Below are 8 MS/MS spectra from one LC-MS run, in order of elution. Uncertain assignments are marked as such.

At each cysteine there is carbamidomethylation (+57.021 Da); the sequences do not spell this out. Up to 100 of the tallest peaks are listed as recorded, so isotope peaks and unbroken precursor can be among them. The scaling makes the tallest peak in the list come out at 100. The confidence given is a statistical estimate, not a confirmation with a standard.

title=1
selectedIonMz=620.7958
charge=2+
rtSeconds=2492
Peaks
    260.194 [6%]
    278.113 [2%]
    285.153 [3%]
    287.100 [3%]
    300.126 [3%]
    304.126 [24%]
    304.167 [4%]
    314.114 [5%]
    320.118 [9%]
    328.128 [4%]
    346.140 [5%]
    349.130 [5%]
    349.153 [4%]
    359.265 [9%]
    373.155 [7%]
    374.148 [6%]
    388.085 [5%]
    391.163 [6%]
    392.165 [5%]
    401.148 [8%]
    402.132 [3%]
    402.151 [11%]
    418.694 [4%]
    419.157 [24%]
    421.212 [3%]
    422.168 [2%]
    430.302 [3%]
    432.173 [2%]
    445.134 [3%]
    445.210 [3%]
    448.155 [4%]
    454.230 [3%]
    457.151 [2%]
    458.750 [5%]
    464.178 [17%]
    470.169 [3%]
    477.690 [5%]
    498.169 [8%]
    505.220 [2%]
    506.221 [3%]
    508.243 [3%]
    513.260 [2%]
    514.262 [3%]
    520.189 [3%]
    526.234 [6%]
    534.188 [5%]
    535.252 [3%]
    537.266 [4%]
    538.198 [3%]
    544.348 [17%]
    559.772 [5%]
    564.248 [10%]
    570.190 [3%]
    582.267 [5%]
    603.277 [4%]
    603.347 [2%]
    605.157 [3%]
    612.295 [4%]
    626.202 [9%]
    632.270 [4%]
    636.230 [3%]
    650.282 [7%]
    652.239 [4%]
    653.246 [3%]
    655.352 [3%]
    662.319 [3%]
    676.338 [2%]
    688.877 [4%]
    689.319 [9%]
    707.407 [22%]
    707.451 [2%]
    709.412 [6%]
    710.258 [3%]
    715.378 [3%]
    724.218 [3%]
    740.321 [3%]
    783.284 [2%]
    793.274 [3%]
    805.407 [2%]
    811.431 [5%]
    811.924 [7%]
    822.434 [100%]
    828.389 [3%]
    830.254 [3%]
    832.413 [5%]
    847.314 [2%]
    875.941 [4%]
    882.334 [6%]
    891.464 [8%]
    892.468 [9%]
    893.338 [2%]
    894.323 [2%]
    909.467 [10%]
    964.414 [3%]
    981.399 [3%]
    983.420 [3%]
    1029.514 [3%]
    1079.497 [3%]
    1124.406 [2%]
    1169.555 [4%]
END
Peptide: AD[Dehydrated]YSDYNAVIK [good]
Modified residues: dehydration on D2
Backbone bonds with an ion: 8 of 10
From protein: Uncharacterized protein (BKM63_12615, A0A1J7BRP7)
Location: 149-159
Precursor neutral mass: 1239.577 Da
Stretches of unproven order: D2-Y3, I10-K11
Ions assigned: 260.194: y(2), 278.113: int. YN, 304.126: a(3), 314.114: b(3)-H2O, 349.153: int. YNA, 359.265: y(3), 391.163: a(4), 401.148: b(4)-H2O, 419.157: b(4), 430.302: y(4), 464.178: int. DYNA, 534.188: b(5), 544.348: y(5), 707.407: y(6), 793.274: b(7)-H2O, 805.407: y(7)-NH3, 822.434: y(7), 882.334: b(8), 891.464: y(8)-H2O, 892.468: y(8)-H2O iso1, 909.467: y(8), 981.399: b(9), 1169.555: y(10)

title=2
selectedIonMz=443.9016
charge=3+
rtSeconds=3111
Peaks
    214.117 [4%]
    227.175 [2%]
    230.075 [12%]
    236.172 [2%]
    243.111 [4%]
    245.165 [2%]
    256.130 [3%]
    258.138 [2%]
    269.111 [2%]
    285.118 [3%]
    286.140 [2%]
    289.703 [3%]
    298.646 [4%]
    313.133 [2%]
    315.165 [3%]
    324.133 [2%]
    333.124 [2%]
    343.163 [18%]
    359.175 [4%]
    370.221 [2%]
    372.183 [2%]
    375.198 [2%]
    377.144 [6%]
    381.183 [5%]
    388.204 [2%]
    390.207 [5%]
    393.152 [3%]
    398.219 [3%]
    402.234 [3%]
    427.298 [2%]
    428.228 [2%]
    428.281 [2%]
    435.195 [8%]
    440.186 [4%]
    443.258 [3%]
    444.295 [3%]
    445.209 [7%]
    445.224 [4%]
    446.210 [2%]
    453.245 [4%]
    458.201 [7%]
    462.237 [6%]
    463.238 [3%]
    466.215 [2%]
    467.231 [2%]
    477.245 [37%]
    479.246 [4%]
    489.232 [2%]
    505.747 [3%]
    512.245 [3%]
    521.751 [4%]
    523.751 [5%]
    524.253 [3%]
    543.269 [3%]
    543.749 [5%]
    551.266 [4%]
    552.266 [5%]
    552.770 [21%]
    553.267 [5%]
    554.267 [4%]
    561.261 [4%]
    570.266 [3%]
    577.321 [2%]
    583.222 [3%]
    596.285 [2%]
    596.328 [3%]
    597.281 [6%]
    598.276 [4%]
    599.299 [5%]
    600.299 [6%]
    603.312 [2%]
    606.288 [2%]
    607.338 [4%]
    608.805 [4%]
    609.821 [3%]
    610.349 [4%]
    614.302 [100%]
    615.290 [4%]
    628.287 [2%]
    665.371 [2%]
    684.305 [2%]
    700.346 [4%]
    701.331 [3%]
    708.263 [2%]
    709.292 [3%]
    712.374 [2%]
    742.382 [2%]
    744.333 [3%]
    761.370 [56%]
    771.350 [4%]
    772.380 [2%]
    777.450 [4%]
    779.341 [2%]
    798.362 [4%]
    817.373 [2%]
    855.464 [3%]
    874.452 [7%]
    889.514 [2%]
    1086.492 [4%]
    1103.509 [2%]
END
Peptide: LIGGDLFHSTNR [firm]
Modified residues: none
Backbone bonds with an ion: 8 of 11
From protein: TonB-dependent siderophore receptor (Fjoh_4221, A5FC34)
Location: 453-464
Precursor neutral mass: 1328.683 Da
Stretches of unproven order: G4-D5, T10-R12
Ions assigned: 227.175: b(2), 230.075: int. GGD, 286.140: int. GDL, 298.646: y(5)-H2O^2, 343.163: int. IGGD, 372.183: y(6)-H2O^2, 381.183: y(6)^2, 390.207: y(3), 398.219: int. LFH, 440.186: int. HSTN, 477.245: y(4), 523.751: y(9)^2, 524.253: y(9)^2 iso1, 543.269: y(10)-H2O^2, 543.749: y(10)-NH3^2, 552.266: y(10)^2, 596.285: y(5)-H2O, 597.281: y(5)-NH3, 600.299: y(11)-NH3^2, 608.805: y(11)^2, 614.302: y(5), 744.333: y(6)-NH3, 761.370: y(6), 874.452: y(7), 1086.492: y(10)-NH3, 1103.509: y(10)

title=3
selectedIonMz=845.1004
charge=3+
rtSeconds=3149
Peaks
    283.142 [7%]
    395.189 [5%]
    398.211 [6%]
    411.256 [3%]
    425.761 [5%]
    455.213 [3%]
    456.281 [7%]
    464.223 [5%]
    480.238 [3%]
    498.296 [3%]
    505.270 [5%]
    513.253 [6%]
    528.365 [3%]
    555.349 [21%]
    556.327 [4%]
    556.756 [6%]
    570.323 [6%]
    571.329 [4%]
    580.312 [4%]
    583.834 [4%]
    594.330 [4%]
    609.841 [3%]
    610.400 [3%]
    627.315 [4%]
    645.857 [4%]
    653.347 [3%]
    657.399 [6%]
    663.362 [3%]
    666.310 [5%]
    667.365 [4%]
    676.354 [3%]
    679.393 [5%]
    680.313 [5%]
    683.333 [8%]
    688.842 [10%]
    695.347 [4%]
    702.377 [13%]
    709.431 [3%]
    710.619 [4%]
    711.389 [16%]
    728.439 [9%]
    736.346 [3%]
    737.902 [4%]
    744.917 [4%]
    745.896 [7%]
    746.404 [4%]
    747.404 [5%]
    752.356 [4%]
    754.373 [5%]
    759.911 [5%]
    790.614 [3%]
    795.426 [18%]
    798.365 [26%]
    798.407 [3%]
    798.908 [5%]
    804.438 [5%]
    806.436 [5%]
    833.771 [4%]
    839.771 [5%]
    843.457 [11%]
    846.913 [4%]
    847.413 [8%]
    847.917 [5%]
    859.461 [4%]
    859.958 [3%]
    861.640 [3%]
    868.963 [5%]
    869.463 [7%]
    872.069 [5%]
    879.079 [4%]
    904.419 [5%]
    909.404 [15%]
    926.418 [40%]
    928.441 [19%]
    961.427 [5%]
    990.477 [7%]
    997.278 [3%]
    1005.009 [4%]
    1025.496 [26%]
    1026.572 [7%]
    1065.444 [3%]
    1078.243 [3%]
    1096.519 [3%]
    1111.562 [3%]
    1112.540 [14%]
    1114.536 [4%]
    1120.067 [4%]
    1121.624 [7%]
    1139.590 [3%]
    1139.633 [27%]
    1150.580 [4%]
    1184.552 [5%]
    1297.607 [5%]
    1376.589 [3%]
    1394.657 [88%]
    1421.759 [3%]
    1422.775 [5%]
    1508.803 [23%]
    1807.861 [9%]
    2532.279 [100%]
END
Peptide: VKDIVTADPSLPNASVQN[Deamidated]GTQYSK [good]
Modified residues: deamidation on N18
Backbone bonds with an ion: 12 of 23
From protein: Iron complex outermembrane recepter protein (SAMN05444388_11291, A0A1M5TY00)
Location: 637-660
Precursor neutral mass: 2532.279 Da
Stretches of unproven order: V1-I4, T6-S10, N13-A14, G19-T20, Q21-Y22, S23-K24
Ions assigned: 283.142: int. PNA, 456.281: b(4), 505.270: b(10)-NH3^2, 513.253: y(9)^2, 555.349: b(5), 556.756: y(10)^2, 570.323: b(11)^2, 580.312: int. PSLPNA, 609.841: b(12)-H2O^2, 666.310: y(6)-NH3, 667.365: b(13)-NH3^2, 683.333: y(6), 702.377: b(14)-H2O^2, 709.431: b(7)-H2O, 711.389: b(14)^2, 745.896: b(15)-H2O^2, 754.373: y(14)^2, 795.426: b(16)-H2O^2, 798.365: y(7), 804.438: b(16)^2, 859.461: b(17)-H2O^2, 859.958: b(17)-H2O^2 iso1, 909.404: y(8)-NH3, 926.418: y(8), 1005.009: b(20)^2, 1025.496: y(9), 1112.540: y(10), 1121.624: b(11)-H2O, 1139.633: b(11), 1150.580: b(22)^2, 1297.607: y(12), 1394.657: y(13), 1421.759: b(14), 1508.803: b(15)

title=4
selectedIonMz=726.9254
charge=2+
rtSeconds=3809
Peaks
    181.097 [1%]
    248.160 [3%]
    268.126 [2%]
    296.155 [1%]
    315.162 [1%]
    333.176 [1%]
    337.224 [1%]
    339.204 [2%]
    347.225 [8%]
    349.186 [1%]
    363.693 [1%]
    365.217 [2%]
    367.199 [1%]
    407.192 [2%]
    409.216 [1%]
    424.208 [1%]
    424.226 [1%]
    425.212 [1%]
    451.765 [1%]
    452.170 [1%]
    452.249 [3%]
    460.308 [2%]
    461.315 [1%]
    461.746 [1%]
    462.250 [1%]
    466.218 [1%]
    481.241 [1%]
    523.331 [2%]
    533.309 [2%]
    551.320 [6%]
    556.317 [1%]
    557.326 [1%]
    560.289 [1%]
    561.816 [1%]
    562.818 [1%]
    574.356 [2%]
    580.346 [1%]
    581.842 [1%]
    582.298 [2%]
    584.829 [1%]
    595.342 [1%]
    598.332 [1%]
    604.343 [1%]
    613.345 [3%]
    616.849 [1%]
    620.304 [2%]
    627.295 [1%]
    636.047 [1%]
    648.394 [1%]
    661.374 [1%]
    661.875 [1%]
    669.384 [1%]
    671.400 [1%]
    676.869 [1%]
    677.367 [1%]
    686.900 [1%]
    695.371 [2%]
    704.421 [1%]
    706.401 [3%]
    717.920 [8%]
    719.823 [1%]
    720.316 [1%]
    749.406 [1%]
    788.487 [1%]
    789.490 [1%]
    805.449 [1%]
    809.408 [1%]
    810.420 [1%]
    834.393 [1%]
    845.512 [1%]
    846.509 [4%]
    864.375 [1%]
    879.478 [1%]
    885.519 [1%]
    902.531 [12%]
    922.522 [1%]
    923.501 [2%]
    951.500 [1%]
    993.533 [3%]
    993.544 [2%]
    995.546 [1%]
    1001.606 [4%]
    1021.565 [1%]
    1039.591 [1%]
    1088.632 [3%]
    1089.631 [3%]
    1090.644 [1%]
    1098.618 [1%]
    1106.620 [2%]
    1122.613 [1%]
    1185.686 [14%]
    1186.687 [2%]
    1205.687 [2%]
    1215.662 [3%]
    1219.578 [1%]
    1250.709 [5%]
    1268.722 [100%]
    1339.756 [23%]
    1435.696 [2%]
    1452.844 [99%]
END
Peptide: LAT[Dehydrated]PSVGGTINIVTK [good]
Modified residues: dehydration on T3
Backbone bonds with an ion: 12 of 14
Precursor neutral mass: 1451.836 Da
Stretches of unproven order: T9-I10, T14-K15
Ions assigned: 181.097: int. T[Dehydrated]P, 248.160: y(2), 268.126: int. T[Dehydrated]PS, 337.224: a(4), 347.225: y(3), 365.217: b(4), 367.199: int. T[Dehydrated]PSV, 451.765: y(9)^2, 452.249: b(5), 460.308: y(4), 461.315: y(4) iso1, 533.309: b(6)-H2O, 551.320: b(6), 574.356: y(5), 584.829: y(12)-NH3^2, 661.374: y(14)-H2O^2, 661.875: y(14)-NH3^2, 717.920: precursor-H2O^2, 788.487: y(7), 845.512: y(8), 902.531: y(9), 993.533: b(11), 1001.606: y(10), 1088.632: y(11), 1089.631: y(11) iso1, 1090.644: y(11) iso2, 1106.620: b(12), 1185.686: y(12), 1186.687: y(12) iso1, 1205.687: b(13), 1250.709: y(13)-H2O, 1268.722: y(13), 1339.756: y(14), 1452.844: precursor

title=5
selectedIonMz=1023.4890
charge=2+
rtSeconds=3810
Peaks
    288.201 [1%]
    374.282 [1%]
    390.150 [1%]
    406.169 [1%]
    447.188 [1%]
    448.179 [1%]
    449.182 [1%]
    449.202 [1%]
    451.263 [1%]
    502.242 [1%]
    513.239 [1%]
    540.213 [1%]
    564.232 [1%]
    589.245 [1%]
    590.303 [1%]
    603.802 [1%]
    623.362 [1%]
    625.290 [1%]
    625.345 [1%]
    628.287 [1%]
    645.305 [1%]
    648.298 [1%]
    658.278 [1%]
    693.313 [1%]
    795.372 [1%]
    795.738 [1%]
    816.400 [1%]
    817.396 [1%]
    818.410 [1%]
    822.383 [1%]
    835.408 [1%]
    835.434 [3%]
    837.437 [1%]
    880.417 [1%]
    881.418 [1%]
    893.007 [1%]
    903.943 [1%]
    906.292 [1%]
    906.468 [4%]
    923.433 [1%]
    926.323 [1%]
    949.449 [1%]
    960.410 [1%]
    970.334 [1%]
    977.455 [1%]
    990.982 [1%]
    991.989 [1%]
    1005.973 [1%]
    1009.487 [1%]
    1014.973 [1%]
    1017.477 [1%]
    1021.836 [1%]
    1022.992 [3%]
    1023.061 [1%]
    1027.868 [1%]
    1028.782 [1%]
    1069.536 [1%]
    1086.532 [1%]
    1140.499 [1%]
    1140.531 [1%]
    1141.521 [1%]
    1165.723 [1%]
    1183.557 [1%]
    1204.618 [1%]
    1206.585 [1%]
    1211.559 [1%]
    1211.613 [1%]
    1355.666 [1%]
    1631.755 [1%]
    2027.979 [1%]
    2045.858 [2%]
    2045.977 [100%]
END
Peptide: SLSQNYFHYAPDATYLR [good]
Modified residues: none
Backbone bonds with an ion: 9 of 16
Precursor neutral mass: 2044.963 Da
Stretches of unproven order: S1-L2, S3-Y6, P11-D12, A13-T14, L16-R17
Ions assigned: 288.201: y(2), 451.263: y(3), 513.239: b(5)-NH3, 603.802: y(10)^2, 623.362: y(5), 693.313: b(6), 818.410: y(7)-NH3, 822.383: b(7)-H2O, 835.434: y(7), 906.468: y(8), 923.433: y(15)^2, 949.449: a(8), 960.410: b(8)-NH3, 977.455: b(8), 1014.973: precursor-NH3^2, 1069.536: y(9), 1140.499: b(9), 1183.557: a(10), 1206.585: y(10), 1211.559: b(10), 2045.977: precursor

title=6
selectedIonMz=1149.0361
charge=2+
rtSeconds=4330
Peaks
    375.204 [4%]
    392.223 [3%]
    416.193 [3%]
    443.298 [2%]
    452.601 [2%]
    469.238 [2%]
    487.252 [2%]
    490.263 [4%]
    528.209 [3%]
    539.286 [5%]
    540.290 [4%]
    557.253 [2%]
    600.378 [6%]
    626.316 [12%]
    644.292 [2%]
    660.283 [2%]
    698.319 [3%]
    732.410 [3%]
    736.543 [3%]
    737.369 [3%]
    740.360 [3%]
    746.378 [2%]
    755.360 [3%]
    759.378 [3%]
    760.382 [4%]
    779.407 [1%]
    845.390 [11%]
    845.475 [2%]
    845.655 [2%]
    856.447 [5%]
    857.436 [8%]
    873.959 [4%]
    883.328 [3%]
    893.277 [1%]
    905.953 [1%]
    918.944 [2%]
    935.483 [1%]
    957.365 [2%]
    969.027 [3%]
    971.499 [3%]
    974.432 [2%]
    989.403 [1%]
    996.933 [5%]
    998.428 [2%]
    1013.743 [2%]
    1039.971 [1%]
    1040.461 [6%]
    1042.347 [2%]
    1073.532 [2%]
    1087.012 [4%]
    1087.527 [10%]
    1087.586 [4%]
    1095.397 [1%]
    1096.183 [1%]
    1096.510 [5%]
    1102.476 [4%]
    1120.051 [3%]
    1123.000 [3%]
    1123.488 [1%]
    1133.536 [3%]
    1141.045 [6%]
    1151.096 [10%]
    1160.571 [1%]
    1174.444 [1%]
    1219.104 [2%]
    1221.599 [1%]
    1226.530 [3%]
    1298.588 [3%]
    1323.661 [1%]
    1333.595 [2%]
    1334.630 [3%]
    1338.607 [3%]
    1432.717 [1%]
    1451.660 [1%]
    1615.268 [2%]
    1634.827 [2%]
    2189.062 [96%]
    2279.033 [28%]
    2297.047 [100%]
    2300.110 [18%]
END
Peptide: NGTTIGDLN[Deamidated]SYSGGLGYSFGSTK [tentative] / N[Deamidated]GTTIGDLNSYSGGLGYSFGSTK [speculative]
Same sequence; the site is what is uncertain.
Precursor neutral mass: 2296.058 Da
Ions assigned, taking the likeliest candidate: 392.223: y(4), 469.238: b(5)-H2O, 487.252: b(5), 539.286: y(5), 626.316: y(6), 755.360: b(8)-NH3, 974.432: b(10), 1073.532: y(11), 1160.571: y(12), 1338.607: b(14), 1451.660: b(15)

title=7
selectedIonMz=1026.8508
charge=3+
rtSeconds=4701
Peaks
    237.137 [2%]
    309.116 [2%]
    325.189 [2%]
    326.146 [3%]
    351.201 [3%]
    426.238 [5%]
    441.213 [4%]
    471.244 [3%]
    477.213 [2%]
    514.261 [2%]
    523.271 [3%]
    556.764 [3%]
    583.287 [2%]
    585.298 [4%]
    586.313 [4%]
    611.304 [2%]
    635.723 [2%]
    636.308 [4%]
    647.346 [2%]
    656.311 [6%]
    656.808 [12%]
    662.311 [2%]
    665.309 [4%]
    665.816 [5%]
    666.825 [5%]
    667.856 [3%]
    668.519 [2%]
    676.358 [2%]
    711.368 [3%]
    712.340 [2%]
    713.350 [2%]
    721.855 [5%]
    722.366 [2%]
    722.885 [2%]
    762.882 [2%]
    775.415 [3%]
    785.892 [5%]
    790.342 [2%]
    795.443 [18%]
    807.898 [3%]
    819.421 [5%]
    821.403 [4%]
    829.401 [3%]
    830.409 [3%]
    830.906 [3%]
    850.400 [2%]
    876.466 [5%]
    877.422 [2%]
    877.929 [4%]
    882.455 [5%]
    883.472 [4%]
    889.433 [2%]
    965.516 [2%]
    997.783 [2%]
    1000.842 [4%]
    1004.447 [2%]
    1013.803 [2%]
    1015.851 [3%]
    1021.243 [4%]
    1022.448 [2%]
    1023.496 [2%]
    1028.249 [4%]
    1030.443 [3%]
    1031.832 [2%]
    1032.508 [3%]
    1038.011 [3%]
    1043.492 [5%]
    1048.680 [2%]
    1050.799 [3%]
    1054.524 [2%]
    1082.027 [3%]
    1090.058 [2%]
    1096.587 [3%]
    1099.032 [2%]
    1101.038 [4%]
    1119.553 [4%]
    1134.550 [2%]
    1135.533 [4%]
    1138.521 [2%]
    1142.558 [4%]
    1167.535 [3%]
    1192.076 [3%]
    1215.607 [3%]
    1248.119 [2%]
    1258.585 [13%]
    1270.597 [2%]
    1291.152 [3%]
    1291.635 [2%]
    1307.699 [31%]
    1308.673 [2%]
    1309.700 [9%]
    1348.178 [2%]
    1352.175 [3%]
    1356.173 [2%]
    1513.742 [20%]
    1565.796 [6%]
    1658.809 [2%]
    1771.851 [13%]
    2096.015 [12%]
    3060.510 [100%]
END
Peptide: HVANVDPFYNTALAGSNPNLTSPLSFGFK [firm]
Modified residues: none
Backbone bonds with an ion: 17 of 28
Precursor neutral mass: 3077.531 Da
Stretches of unproven order: H1-V2, A3-D6, P7-Y9, N10-T11, P18-N19, P23-L24, G27-K29
Ions assigned: 237.137: b(2), 325.189: int. PNL, 326.146: int. NPN, 351.201: y(3), 585.298: y(5), 636.308: b(6), 656.311: b(12)-H2O^2, 656.808: b(12)-NH3^2, 665.309: b(12)^2, 665.816: b(12)^2 iso1, 711.368: y(13)^2, 713.350: b(13)-NH3^2, 721.855: b(13)^2, 785.892: b(15)^2, 795.443: y(7), 829.401: b(16)^2, 877.422: b(17)-H2O^2, 877.929: b(17)-H2O^2 iso1, 882.455: y(8), 965.516: y(9)-H2O, 1043.492: b(9), 1096.587: y(10), 1099.032: b(21)^2, 1142.558: b(22)^2, 1258.585: b(11), 1291.152: b(25)^2, 1307.699: y(12), 1356.173: b(26)-NH3^2, 1513.742: b(14), 1565.796: y(15), 1771.851: b(17), 2096.015: b(20)

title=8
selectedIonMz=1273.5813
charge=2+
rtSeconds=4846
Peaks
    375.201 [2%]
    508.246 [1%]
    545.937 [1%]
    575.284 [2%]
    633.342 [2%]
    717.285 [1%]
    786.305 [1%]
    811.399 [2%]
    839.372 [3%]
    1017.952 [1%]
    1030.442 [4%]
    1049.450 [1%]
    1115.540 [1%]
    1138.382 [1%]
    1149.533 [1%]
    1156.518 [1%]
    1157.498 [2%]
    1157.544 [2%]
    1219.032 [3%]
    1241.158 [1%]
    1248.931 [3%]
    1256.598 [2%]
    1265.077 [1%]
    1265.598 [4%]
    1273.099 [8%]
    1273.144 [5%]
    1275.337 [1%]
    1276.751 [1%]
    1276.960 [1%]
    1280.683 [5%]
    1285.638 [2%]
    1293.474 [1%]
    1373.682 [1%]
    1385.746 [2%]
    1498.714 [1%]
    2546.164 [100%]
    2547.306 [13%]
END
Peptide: LGDNADMAM[Oxidation]IELVDFN[Deamidated]ELYNGGK [speculative] / LGDNADM[Oxidation]AMIELVDFN[Deamidated]ELYNGGK [speculative] / LGDNADMAM[Oxidation]IELVDFNELYN[Deamidated]GGK [speculative]
Same sequence; the site is what is uncertain.
Precursor neutral mass: 2545.148 Da
Ions assigned, taking the likeliest candidate: 375.201: y(4), 717.285: b(7), 1030.442: b(10)-H2O, 1157.498: y(10), 1256.598: y(11), 1265.077: precursor-NH3^2, 1498.714: y(13), 2546.164: precursor

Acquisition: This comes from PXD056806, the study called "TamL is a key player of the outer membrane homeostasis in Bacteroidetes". The sample derives from Flavobacterium johnsoniae. Recorded for this sample: medium: CYE medium. Enzyme used for proteolysis: trypsin. Instrument: timsTOF Pro.